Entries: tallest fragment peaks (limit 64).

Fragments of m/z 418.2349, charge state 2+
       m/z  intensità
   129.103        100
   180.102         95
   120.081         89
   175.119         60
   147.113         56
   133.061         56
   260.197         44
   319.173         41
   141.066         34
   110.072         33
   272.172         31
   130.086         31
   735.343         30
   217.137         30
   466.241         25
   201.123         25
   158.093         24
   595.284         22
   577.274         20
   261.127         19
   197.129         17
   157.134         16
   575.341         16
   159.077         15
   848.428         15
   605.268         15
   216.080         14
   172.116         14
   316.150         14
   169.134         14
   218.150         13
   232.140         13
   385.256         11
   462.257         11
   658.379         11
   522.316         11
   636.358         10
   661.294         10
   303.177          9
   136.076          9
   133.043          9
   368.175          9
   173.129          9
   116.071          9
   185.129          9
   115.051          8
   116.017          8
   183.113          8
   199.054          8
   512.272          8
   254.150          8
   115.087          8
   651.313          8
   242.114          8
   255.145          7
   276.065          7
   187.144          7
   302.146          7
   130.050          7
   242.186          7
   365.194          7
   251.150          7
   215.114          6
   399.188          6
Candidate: LM[Oxidation]ISDIK 0.90
Mods: oxidation on M2
Theoretical neutral mass: 834.4521 Da
Precursor mass error: +3.8 ppm
Share of listed intensity explained: 24%
Cleavages seen: 4 of 6
Taxon: Mus musculus
Measured neutral mass: 834.455 Da
Residues the ladder does not order: L1-M2, S4-D5
Peak identities: y1-H2O 129.10, y1-NH3 130.09, y1 147.11, b2-CH4SO 197.13, y2-H2O 242.19, y2 260.20, b2 261.13, y4 462.26, b5-CH4SO 512.27, y5 575.34, y6-CH4SO 658.38

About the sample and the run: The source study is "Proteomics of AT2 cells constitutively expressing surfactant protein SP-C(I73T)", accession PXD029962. Sample organism: Mus musculus. The sample: strain: C57BL/6J; material: isolated lung alveolar type 2 cells; genotype: wild type (WT/CreERT). Protein cleavage by trypsin. Spectra from Q Exactive HF, fragmentation method HCD.